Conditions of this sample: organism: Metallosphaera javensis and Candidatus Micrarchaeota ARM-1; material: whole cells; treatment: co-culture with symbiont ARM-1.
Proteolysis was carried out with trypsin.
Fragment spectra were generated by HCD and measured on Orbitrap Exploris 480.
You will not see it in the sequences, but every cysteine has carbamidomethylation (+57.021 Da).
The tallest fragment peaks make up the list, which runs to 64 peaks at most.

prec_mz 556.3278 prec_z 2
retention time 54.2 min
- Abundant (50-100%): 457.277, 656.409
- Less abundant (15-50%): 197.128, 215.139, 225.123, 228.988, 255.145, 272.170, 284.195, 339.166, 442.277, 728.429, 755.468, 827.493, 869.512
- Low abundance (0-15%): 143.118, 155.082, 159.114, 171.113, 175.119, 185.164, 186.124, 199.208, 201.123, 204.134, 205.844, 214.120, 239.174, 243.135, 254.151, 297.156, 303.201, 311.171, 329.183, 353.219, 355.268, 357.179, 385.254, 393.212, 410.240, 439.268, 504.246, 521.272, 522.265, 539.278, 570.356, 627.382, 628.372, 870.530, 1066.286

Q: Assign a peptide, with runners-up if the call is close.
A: ELNVTLGLPR
P(correct): 0.99

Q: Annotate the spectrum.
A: 175.119 (y1); 186.124 (internal NV-CO); 201.123 (internal VT); 214.120 (internal NV); 215.139 (a2); 225.123 (b2-H2O); 243.135 (b2); 255.145 (y2-NH3); 272.170 (y2); 329.183 (a3); 339.166 (b3-H2O); 357.179 (b3); 385.254 (y3); 442.277 (y4); 539.278 (b5-H2O); 656.409 (y6); 755.468 (y7); 869.512 (y8)
Looks chimeric with: IGIVTGIPGVGK, charge 2, m/z 555.85; its peaks: 171.113 (b2); 204.134 (y2); 284.195 (b3); 303.201 (y3); 457.277 (y5); 627.382 (y7); 728.429 (y8); 827.493 (y9)